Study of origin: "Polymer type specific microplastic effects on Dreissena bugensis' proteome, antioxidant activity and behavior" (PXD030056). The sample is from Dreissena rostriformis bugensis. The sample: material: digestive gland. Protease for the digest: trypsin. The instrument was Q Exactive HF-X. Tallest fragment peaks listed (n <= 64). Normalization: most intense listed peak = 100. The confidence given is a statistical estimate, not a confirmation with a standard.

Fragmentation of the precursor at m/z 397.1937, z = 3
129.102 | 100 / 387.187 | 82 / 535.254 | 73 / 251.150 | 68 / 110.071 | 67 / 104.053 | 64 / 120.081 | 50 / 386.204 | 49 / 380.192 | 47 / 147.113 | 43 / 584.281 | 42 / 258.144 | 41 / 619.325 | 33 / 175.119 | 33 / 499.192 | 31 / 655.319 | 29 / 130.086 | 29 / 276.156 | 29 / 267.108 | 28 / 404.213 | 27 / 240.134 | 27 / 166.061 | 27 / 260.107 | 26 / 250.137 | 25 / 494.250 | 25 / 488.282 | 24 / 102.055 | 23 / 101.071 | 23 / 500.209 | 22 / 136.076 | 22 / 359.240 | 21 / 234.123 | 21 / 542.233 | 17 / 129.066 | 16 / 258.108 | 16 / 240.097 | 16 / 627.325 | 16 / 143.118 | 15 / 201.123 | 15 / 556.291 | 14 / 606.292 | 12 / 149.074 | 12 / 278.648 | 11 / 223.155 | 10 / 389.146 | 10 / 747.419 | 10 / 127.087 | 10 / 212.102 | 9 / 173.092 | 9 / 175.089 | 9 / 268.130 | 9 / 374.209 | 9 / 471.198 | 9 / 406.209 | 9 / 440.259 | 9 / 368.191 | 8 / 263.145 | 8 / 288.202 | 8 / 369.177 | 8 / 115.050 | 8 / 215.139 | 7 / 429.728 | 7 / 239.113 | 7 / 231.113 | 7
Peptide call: IHEFGAMQEK (0.99)
Modifications: none
Elemental formula: C52H80N14O16S
Calculated mass: 1188.5597 Da
Precursor error: -0.4 ppm
Explained intensity: 68%
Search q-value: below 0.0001
Precursor neutral mass: 1188.559 Da
Order not shown by the fragments: I1-H2, F4-G5
What each peak is:
Q immonium 101.071
E immonium 102.055
M immonium 104.053
H immonium 110.071
F immonium 120.081
int. GA 129.066
y1-H2O 129.102
y1-NH3 130.086
y1 147.113
a2 223.155
int. HE-CO 239.113
int. QE-H2O 240.097
b2 251.150
int. QE 258.108
y2-H2O 258.144
int. MQ 260.107
int. HE 267.108
y4++ 268.130
y2 276.156
b3 380.192
y3-H2O 386.204
y3-NH3 387.187
int. MQE 389.146
y3 404.213
int. HEFG 471.198
y4 535.254
a5 556.291
b5 584.281
y5 606.292
a6 627.325
b6 655.319